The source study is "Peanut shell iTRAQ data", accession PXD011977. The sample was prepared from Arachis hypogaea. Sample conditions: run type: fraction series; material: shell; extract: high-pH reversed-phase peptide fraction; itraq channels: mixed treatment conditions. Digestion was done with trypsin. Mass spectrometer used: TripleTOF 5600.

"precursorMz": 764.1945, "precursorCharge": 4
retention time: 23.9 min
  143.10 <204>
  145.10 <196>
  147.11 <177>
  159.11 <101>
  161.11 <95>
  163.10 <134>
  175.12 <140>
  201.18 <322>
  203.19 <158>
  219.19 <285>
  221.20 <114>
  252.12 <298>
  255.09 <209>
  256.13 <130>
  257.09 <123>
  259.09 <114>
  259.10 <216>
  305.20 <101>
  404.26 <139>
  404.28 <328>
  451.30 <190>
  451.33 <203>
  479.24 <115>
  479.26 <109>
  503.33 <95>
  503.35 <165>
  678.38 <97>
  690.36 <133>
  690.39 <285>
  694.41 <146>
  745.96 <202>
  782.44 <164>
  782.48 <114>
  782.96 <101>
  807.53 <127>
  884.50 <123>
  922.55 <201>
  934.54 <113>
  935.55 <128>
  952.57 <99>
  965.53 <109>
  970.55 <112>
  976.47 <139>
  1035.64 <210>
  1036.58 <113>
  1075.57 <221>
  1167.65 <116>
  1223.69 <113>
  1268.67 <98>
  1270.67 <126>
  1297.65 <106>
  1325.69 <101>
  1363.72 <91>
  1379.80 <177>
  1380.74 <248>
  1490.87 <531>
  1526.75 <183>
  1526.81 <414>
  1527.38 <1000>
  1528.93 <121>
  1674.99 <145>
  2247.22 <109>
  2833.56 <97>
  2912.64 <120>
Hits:
1. (itraq8)-VVHEREPLDIAPGTTVIDSLK(itraq8)R 90%
Modifications: an iTRAQ 8-plex tag on the N-terminus and an iTRAQ 8-plex tag on K21
Formula: C121[13C]14H229N37[15N]2O40
Theoretical neutral mass: 3052.7494 Da
Backbone bonds with an ion: 9 of 21
Neutral mass: 3052.749 Da
Order not shown by the fragments: H3-D9, I10-A11, P12-V16, L20-K21
Peak assignments:
y1: 175.12
y4: 807.53
y4^2+: 404.26
y5: 922.55
y6: 1035.64
y11: 1490.87
y11^2+: 745.96
y13: 1674.99
b1: 404.28
b2: 503.35
b9^2+: 690.39
b11^2+: 782.44
b18: 2247.22
b19^2+: 1167.65
b6-H2O: 1036.58
p^2+: 1527.38